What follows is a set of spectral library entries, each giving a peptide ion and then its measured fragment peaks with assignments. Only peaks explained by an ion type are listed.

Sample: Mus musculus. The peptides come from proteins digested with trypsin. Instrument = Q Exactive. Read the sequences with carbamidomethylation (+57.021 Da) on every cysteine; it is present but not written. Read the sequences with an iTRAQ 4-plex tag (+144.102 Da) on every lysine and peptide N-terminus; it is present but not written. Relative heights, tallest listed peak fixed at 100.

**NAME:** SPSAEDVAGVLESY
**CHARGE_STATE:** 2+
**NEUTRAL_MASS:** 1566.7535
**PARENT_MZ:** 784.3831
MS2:
moz: 102.055, y: 16, label: imm E
moz: 136.076, y: 70, label: imm Y
moz: 145.108, y: 41, label: whole tag
moz: 182.081, y: 40, label: y1
moz: 269.113, y: 36, label: y2
moz: 731.334, y: 100, label: b6
moz: 830.405, y: 31, label: b7
moz: 901.445, y: 17, label: b8
moz: 958.461, y: 84, label: b9
moz: 1057.533, y: 15, label: b10
Estimated probability: 0.99

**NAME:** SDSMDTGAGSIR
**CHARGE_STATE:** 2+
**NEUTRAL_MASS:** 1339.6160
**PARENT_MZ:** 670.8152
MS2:
moz: 145.108, y: 51, label: whole tag
moz: 158.092, y: 11, label: y1-NH3
moz: 175.119, y: 46, label: y1
moz: 204.146, y: 12, label: a1
moz: 230.113, y: 100, label: int TGA
moz: 232.141, y: 14, label: b1
moz: 347.167, y: 35, label: b2
moz: 416.190, y: 11, label: b3-H2O
moz: 434.200, y: 19, label: b3
moz: 560.317, y: 15, label: y6
moz: 661.363, y: 88, label: y7
moz: 680.268, y: 30, label: b5
moz: 776.389, y: 32, label: y8
moz: 838.336, y: 14, label: b7
moz: 907.433, y: 15, label: y9
moz: 994.461, y: 47, label: y10
moz: 1109.491, y: 22, label: y11
Estimated probability: 0.99

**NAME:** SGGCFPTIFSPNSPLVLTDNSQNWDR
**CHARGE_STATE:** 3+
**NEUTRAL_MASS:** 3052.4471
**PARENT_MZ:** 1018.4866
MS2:
moz: 120.081, y: 38, label: imm F
moz: 145.109, y: 23, label: whole tag
moz: 159.091, y: 10, label: imm W
moz: 167.081, y: 14, label: int SP-H2O
moz: 171.112, y: 12, label: int PT-CO
moz: 175.119, y: 62, label: y1
moz: 181.097, y: 20, label: int PT-H2O
moz: 183.149, y: 33, label: int PL-CO
moz: 185.092, y: 12, label: int SP
moz: 199.108, y: 18, label: int PT
moz: 202.082, y: 11, label: int NS
moz: 211.144, y: 41, label: int PL
moz: 212.103, y: 30, label: int PN
moz: 215.138, y: 10, label: int TI
moz: 232.140, y: 23, label: b1
moz: 280.165, y: 11, label: int SPL-H2O
moz: 281.124, y: 13, label: int SPN-H2O
moz: 298.176, y: 12, label: int SPL
moz: 299.135, y: 39, label: int SPN
moz: 310.212, y: 14, label: int PLV
moz: 328.166, y: 14, label: int FPT-H2O
moz: 346.177, y: 15, label: int FPT
moz: 476.224, y: 11, label: y3
moz: 478.221, y: 18, label: a4
moz: 506.215, y: 66, label: b4
moz: 573.241, y: 11, label: y4-NH3
moz: 590.268, y: 10, label: y4
moz: 625.288, y: 55, label: a5
moz: 653.283, y: 100, label: b5
moz: 805.361, y: 13, label: y6
moz: 833.373, y: 57, label: b7-H2O
moz: 851.382, y: 46, label: b7
moz: 902.374, y: 10, label: y7-NH3
moz: 919.396, y: 47, label: y7
moz: 936.474, y: 21, label: a8
moz: 946.462, y: 24, label: b8-H2O
moz: 964.466, y: 34, label: b8
moz: 1034.428, y: 24, label: y8
moz: 1111.534, y: 23, label: b9
moz: 1135.474, y: 49, label: y9
moz: 1180.557, y: 13, label: b10-H2O
moz: 1198.566, y: 10, label: b10
moz: 1248.558, y: 50, label: y10
moz: 1347.628, y: 16, label: y11
Estimated probability: 0.99